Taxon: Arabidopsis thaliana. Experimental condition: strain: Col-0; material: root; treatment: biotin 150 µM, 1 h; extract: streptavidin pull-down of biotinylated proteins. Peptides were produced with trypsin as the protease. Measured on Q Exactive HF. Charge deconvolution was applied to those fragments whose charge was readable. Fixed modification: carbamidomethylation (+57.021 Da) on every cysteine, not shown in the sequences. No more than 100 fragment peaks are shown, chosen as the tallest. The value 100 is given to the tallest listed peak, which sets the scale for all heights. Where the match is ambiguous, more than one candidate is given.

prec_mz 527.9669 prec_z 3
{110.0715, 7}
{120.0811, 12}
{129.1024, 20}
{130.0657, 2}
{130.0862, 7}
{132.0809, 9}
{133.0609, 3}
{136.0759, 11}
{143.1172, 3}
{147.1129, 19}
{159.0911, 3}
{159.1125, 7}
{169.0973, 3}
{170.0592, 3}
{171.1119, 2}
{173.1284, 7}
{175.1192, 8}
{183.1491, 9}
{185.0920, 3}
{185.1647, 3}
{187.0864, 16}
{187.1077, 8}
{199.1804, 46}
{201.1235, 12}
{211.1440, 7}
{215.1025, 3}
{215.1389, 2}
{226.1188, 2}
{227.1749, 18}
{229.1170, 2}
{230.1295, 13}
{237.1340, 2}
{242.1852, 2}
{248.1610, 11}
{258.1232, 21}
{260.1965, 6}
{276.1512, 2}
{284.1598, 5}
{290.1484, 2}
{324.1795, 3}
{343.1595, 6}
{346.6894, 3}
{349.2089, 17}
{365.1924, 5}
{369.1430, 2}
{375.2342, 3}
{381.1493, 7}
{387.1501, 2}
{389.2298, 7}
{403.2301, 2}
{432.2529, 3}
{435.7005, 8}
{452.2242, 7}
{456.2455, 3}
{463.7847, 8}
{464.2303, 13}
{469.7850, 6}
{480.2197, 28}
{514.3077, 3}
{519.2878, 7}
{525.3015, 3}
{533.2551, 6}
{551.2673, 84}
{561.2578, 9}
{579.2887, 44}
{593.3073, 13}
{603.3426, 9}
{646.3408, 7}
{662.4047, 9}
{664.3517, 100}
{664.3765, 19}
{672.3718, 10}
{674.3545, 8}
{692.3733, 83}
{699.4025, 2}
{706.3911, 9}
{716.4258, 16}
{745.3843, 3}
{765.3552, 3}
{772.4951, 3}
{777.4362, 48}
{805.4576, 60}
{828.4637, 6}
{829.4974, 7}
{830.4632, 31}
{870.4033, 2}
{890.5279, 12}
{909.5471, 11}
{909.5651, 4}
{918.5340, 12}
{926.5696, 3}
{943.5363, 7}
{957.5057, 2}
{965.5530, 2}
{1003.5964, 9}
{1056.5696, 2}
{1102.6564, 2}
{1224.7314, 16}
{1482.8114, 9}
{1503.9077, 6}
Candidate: VDQHVLIILSDTTK (99%)
Formula: C70H120N18O23 | Source protein: Putative transcription elongation factor SPT5 homolog 1 (At4g08350, Q9STN3) | Location: 501-514 | Species: Arabidopsis thaliana | Measured neutral mass: 1580.879 Da | Order taken from the database: none
Interpreted peaks: 110.07 (immonium H), 129.10 (y(1)-H2O), 130.09 (y(1)-NH3), 147.11 (y(1)), 173.13 (int. LS-CO), 187.11 (a(2)), 199.18 (int. LI-CO), 201.12 (int. LS), 215.10 (b(2)), 227.17 (int. LI), 237.13 (int. HV), 248.16 (y(2)), 290.15 (b(5)++), 343.16 (b(3)), 346.69 (b(6)++), 349.21 (y(3)), 365.19 (int. QHV), 381.15 (int. DQH), 403.23 (b(7)++), 452.22 (a(4)), 464.23 (y(4)), 480.22 (b(4)), 533.26 (y(5)-H2O), 551.27 (y(5)), 579.29 (b(5)), 646.34 (y(6)-H2O), 664.35 (y(6)), 664.38 (a(6)), 674.35 (b(6)-H2O), 692.37 (b(6)), 777.44 (y(7)), 805.46 (b(7)), 890.53 (y(8)), 918.53 (b(8)), 1003.60 (y(9)), 1482.81 (y(13))